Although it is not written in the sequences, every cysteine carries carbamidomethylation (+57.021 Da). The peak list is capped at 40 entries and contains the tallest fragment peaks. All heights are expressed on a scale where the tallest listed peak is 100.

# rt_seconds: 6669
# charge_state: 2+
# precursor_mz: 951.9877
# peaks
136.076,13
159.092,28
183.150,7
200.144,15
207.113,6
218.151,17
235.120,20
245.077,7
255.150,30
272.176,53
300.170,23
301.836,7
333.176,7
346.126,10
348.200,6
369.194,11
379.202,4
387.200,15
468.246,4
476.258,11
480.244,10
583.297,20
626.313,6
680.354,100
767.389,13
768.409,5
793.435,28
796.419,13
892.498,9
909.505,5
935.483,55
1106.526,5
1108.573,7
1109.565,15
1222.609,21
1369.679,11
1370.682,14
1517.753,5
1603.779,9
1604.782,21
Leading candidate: WLSFFNSEVLPHLGAW (90%)
Calculated mass: 1901.9465 Da
Precursor error: +7.6 ppm
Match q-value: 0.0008
Taxon: Sordaria macrospora
Precursor neutral mass: 1901.961 Da
Termini: one end was not made by the enzyme
Ions assigned:
159.092	W immonium
235.120	int PH
272.176	a(2)
300.170	b(2)
348.200	int LPH
369.194	b(3)-18
387.200	b(3)
476.258	int PHLGA
583.297	y(5)
680.354	y(6)
793.435	y(7)
892.498	y(8)
1108.573	y(10)
1222.609	y(11)
1369.679	y(12)
1370.682	y(12)+i
1603.779	y(14)

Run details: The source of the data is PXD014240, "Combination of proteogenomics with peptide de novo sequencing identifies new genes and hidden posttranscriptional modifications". Sample origin: Sordaria macrospora. Experimental condition: strain: R19027 (wild type); genotype: wild type; genome: PRJNA391581; material: mycelium; time: 7 days; medium: BMM liquid medium; method: trypsin digestion, pH 8. Proteolysis: trypsin.